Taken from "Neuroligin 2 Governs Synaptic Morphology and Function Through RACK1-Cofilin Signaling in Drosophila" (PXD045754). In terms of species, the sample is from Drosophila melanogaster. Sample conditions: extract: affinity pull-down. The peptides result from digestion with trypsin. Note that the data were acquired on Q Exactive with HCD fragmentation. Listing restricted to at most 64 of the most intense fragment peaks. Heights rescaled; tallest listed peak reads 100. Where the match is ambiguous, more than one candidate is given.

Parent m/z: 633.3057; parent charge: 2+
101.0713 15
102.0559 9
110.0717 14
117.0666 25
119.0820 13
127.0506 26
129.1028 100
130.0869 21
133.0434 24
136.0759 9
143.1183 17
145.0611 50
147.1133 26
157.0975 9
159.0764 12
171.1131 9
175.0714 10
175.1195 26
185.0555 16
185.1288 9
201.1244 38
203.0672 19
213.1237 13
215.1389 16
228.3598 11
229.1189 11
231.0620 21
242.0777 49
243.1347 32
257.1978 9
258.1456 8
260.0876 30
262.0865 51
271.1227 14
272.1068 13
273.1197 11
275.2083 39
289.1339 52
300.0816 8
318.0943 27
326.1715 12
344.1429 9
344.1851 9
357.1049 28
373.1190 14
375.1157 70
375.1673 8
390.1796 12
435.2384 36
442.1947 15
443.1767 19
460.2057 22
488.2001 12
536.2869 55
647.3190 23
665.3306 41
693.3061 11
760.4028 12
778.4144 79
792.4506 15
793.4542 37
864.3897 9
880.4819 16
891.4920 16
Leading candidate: GSDDILETC[Carbamidomethyl]KK [99%]
Precursor mass error: -0.1 ppm; Intensity explained: 77%; Bond coverage: 9 of 10; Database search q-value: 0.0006; Protein's organism: Drosophila melanogaster; Stretches of unproven order: G1-S2
Assignments: 102.0559 [imm(E)]; 117.0666 [a(2)]; 127.0506 [b(2)-H2O]; 129.1028 [y(1)-H2O]; 130.0869 [y(1)-NH3]; 133.0434 [imm(C(cam))]; 145.0611 [b(2)]; 147.1133 [y(1)]; 175.0714 [int(SD-CO)]; 185.0555 [int(SD-H2O)]; 201.1244 [int(DI-CO)]; 203.0672 [int(SD)]; 215.1389 [int(LE-CO)]; 229.1189 [int(DI)]; 231.0620 [int(DD)]; 242.0777 [b(3)-H2O]; 243.1347 [int(LE)]; 257.1978 [y(2)-H2O]; 260.0876 [b(3)]; 262.0865 [int(TC[Carbamidomethyl])]; 275.2083 [y(2)]; 289.1339 [int(C[Carbamidomethyl]K)]; 300.0816 [int(SDD-H2O)]; 318.0943 [int(SDD)]; 326.1715 [int(LET-H2O)]; 344.1429 [int(DDI)]; 344.1851 [int(LET)]; 357.1049 [b(4)-H2O]; 375.1157 [b(4)]; 390.1796 [int(TC[Carbamidomethyl]K)]; 435.2384 [y(3)]; 460.2057 [a(5)]; 488.2001 [b(5)]; 536.2869 [y(4)]; 647.3190 [y(5)-H2O]; 665.3306 [y(5)]; 760.4028 [y(6)-H2O]; 778.4144 [y(6)]; 891.4920 [y(7)]